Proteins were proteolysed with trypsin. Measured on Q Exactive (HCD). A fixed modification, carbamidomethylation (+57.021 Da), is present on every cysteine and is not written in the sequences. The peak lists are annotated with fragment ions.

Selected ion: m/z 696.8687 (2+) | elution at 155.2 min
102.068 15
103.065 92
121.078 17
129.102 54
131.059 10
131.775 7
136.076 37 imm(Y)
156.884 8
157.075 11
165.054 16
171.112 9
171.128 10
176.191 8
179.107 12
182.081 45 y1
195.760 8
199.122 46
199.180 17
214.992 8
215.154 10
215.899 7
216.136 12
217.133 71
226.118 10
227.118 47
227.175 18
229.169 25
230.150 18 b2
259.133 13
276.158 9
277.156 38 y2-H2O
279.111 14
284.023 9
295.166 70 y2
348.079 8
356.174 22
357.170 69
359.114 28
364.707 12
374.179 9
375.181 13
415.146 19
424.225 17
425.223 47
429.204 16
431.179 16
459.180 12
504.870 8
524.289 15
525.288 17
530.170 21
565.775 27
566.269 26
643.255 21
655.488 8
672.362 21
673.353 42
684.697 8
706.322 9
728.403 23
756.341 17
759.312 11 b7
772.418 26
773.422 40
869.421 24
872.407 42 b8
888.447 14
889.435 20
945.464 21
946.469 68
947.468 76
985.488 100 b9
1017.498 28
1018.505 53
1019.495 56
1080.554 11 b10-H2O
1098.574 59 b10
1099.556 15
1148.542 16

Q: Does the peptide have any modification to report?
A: No modifications to list.

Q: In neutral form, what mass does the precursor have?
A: From (m/z − 1.00728) × 2 we get 1391.723 Da.

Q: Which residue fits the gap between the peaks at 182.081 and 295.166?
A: The peaks are 113.085 apart, matching leucine or isoleucine (L/I) with residue mass 113.084.

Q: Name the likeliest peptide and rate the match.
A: TKPSDDDLLILY
How sure: 99%